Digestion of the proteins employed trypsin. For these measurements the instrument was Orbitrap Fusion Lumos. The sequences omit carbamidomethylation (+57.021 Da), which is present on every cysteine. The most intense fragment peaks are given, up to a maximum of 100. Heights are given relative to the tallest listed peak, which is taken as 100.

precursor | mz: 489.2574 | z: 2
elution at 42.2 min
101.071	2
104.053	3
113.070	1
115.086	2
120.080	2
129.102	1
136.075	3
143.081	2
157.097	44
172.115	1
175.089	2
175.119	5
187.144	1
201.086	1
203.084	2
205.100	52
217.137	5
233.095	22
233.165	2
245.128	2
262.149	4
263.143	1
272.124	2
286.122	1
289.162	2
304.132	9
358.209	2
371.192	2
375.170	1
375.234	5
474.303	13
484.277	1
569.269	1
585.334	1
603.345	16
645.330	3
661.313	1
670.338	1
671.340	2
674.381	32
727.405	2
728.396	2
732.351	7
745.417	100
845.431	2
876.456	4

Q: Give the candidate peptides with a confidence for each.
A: TMAAEVLSR
Certainty: 99%

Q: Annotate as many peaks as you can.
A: y(1) = 175.119 | y(2) = 262.149 | y(3) = 375.234 | y(4) = 474.303 | y(5) = 603.345 | y(6) = 674.381 | y(7) = 745.417 | y(8) = 876.456 | b(2) = 233.095 | b(3) = 304.132 | b(4) = 375.170 | y(3)-NH3 = 358.209 | y(5)-H2O = 585.334 | y(7)-H2O = 727.405 | y(7)-NH3 = 728.396 | b(3)-H2O = 286.122 | a(2) = 205.100 | AA-CO internal = 115.086 | AA internal = 143.081 | MA-CO internal = 175.089 | AE internal = 201.086 | MA internal = 203.084 | AAE internal = 272.124 | AAEV internal = 371.192 | M immonium = 104.053

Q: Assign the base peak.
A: Ion: y(7). m/z: 745.417. Corresponds to the last 7 residues (AAEVLSR), charge 1+.

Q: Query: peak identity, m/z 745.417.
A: The ion y(7) accounts for m/z 745.417: the last 7 residues (AAEVLSR), charge 1+.

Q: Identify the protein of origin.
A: BOS complex subunit NCLN (NCLN, Q969V3), residues 74 to 82.

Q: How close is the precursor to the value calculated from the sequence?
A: The deviation from the calculated m/z of 489.2579 is -0.9 ppm.